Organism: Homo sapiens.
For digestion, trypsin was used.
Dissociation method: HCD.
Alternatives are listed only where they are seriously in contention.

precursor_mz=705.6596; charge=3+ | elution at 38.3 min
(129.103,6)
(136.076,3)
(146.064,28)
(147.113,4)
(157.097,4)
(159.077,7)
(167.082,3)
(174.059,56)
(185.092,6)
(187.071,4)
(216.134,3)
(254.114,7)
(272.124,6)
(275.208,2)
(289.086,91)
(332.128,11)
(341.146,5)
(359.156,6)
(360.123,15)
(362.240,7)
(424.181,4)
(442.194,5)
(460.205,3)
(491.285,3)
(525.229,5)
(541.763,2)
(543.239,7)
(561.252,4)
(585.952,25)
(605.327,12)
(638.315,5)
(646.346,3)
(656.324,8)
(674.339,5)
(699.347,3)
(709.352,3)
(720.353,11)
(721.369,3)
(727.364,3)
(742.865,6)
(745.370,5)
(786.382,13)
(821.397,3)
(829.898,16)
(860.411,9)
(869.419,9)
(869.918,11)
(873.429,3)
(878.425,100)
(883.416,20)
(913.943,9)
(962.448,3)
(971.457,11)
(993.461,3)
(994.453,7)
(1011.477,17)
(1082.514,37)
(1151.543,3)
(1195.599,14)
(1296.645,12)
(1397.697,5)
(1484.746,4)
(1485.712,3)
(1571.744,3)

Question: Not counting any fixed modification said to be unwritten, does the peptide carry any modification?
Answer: Yes - acetylation on the N-terminus.

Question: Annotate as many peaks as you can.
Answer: {"129.103": "y1-18", "136.076": "Imm-Y", "146.064": "a1", "147.113": "y1", "157.097": "internal PS-28", "159.077": "internal DA-28", "167.082": "internal PS-18", "174.059": "b1", "185.092": "internal PS", "187.071": "internal DA", "216.134": "internal SK", "254.114": "internal PSS-18", "272.124": "internal PSS", "275.208": "y2", "289.086": "b2", "332.128": "a3", "359.156": "internal PSSS", "360.123": "b3", "362.240": "y3", "460.205": "internal PSSST", "491.285": "y4", "541.763": "y9(2+)", "561.252": "internal PSSSTT", "585.952": "y16(3+)", "605.327": "y5", "699.347": "y12(2+)", "720.353": "y6", "742.865": "y13(2+)", "786.382": "y14(2+)", "829.898": "y15(2+)", "869.419": "y16-18(2+)", "869.918": "y16-17(2+)", "878.425": "y16(2+)", "883.416": "y7", "913.943": "y17(2+)", "962.448": "y18-18(2+)", "971.457": "y18(2+)", "993.461": "y8-18", "994.453": "y8-17", "1011.477": "y8", "1082.514": "y9", "1195.599": "y10", "1296.645": "y11", "1397.697": "y12", "1571.744": "y14"}

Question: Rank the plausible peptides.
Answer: [+42.0106]-MDAPSSSTTLAQYDNESKK
Match probability: 0.99
Competing matches: none